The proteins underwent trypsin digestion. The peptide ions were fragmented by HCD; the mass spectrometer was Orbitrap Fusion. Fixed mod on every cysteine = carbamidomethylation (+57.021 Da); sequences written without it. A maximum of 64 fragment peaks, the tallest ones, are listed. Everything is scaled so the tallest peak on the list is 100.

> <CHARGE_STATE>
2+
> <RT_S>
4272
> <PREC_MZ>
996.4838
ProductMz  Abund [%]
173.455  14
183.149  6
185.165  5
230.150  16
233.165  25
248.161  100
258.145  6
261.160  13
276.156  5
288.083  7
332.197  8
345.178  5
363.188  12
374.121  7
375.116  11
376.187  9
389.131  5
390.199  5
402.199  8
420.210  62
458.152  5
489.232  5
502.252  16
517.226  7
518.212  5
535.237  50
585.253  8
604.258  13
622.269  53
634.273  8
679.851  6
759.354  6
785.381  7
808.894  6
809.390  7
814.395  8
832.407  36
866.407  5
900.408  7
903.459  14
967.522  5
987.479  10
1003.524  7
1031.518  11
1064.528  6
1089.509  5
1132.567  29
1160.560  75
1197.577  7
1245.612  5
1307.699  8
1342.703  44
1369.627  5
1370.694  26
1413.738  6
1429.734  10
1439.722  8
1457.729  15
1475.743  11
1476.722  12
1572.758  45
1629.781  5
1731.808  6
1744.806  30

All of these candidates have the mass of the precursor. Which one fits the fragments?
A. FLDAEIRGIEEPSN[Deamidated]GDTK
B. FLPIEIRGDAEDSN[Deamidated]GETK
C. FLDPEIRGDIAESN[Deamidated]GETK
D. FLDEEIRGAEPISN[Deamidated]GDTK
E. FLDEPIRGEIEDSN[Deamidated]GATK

Answer: D
Series b and y, matched ions: 15 for A, 5 for B, 7 for C, 23 for D and 7 for E.

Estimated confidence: 99%
Fragment matches: 230.150 y2-H2O; 233.165 a2; 248.161 y2; 261.160 b2; 288.083 int. N[Deamidated]GD; 345.178 y3-H2O; 363.188 y3; 374.121 int. DEE; 375.116 int. SN[Deamidated]GD; 376.187 b3; 389.131 int. N[Deamidated]GDT; 402.199 y4-H2O; 420.210 y4; 517.226 y5-H2O; 518.212 y5-NH3; 535.237 y5; 585.253 int. PISN[Deamidated]GD; 604.258 y6-H2O; 622.269 y6; 634.273 b5; 679.851 y13++; 808.894 y15++; 809.390 y15++ 13C; 814.395 y8-H2O; 832.407 y8; 866.407 y16++; 903.459 b7; 987.479 precursor-H2O++; 1003.524 a9; 1031.518 b9; 1089.509 y11; 1132.567 a10; 1160.560 b10; 1245.612 y12; 1342.703 a12; 1370.694 b12; 1429.734 a13; 1439.722 b13-H2O; 1457.729 b13; 1572.758 b14; 1629.781 b15; 1731.808 y16; 1744.806 b16